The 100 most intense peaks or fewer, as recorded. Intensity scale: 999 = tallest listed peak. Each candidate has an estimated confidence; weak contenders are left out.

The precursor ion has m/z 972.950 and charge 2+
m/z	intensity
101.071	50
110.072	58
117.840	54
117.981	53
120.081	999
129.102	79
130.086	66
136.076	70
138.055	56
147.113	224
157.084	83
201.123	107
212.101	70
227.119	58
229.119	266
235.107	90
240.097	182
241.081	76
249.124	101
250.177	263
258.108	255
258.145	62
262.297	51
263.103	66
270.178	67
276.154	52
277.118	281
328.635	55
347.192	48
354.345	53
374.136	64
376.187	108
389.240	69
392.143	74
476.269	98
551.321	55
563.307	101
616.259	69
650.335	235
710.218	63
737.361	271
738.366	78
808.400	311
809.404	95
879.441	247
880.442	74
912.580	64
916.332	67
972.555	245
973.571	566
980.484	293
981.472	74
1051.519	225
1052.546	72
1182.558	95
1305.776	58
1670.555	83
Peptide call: LDFEQEMATAASSSSLEK via the M+1 peak
Confidence in the match: 90%
Monoisotopic mass: 1942.8830 Da
Explained intensity: 69%
Observed mass: 1943.885 Da (M+1 peak)
Stretches of unproven order: L1-D2, E4-E6
Explained peaks: 147.11: y1, 276.15: y2, 389.24: y3, 476.27: y4, 563.31: y5, 650.34: y6, 737.36: y7, 808.40: y8, 879.44: y9, 980.48: y10, 1051.52: y11, 1182.56: y12, 229.12: b2, 376.19: b3, 129.10: y1-18, 130.09: y1-17, 258.15: y2-18, 616.26: b5-17, 201.12: a2, 235.11: internal-DF-28, 240.10: internal-EQ-18, 249.12: internal-FE-28, 258.11: internal-EQ, 263.10: internal-DF, 277.12: internal-FE, 374.14: internal-DFE-18, 392.14: internal-DFE, 101.07: imm Q, 120.08: imm F, 738.37: y7 isotope, 809.40: y8 isotope, 880.44: y9 isotope

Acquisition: Organism: Homo sapiens. Experimental condition: material: PBMC culture supernatant; treatment: inflammatory stimulation plus dexamethasone; method: Q Exactive LC-MS/MS. Tandem mass spectra were obtained by HCD.